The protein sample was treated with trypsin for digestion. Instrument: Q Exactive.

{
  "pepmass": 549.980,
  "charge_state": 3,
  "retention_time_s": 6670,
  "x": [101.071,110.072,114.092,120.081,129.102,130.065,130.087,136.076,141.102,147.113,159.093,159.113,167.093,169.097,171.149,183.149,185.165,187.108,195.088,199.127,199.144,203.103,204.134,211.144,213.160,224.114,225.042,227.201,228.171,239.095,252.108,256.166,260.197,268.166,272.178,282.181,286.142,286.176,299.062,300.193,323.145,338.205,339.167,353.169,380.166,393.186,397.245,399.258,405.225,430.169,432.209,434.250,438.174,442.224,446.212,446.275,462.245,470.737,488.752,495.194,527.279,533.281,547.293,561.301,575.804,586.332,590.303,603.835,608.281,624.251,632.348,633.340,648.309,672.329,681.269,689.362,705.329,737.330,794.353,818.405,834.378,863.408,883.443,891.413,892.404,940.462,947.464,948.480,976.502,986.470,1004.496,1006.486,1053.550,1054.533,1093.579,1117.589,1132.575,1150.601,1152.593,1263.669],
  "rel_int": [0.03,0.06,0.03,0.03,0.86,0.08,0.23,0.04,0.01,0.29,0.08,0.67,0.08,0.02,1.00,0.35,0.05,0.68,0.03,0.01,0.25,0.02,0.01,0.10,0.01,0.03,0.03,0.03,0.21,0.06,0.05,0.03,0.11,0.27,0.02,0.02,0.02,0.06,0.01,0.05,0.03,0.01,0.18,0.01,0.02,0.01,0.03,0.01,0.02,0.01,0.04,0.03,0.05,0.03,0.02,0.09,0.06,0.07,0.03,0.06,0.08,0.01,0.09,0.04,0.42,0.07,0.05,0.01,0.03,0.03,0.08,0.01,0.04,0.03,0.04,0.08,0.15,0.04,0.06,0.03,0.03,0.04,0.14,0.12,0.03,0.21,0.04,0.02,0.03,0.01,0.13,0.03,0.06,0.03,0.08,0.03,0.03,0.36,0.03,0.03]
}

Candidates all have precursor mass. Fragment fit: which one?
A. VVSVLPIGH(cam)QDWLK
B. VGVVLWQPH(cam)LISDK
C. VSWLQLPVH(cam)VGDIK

A

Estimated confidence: probable
Fragment assignments: 101.071 (imm. Q); 110.072 (imm. H); 129.102 (y1-H2O); 130.087 (y1-NH3); 147.113 (y1); 159.093 (imm. W); 159.113 (internal VS-CO); 169.097 (internal VS-H2O); 171.149 (a2); 183.149 (internal LP-CO); 185.165 (internal VL-CO); 187.108 (internal VS); 199.144 (b2); 211.144 (internal LP); 213.160 (internal VL); 224.114 (internal GH(cam)-CO); 252.108 (internal GH(cam)); 260.197 (y2); 268.166 (b3-H2O); 282.181 (internal SVL-H2O); 286.176 (b3); 300.193 (internal SVL); 323.145 (internal H(cam)Q); 380.166 (internal GH(cam)Q); 397.245 (internal SVLP); 399.258 (internal VSVL); 430.169 (internal QDW); 438.174 (internal H(cam)QD); 442.224 (y6(2+)); 446.275 (y3); 462.245 (internal PIGH(cam)); 470.737 (y7(2+)); 495.194 (internal GH(cam)QD); 527.279 (y8(2+)); 561.301 (y4); 575.804 (y9(2+)); 590.303 (internal PIGH(cam)Q); 624.251 (internal H(cam)QDW); 632.348 (y10(2+)); 672.329 (y5-NH3); 689.362 (y5); 705.329 (internal PIGH(cam)QD); 883.443 (y6); 940.462 (y7); 1053.550 (y8); 1132.575 (y9-H2O); 1150.601 (y9); 1263.669 (y10)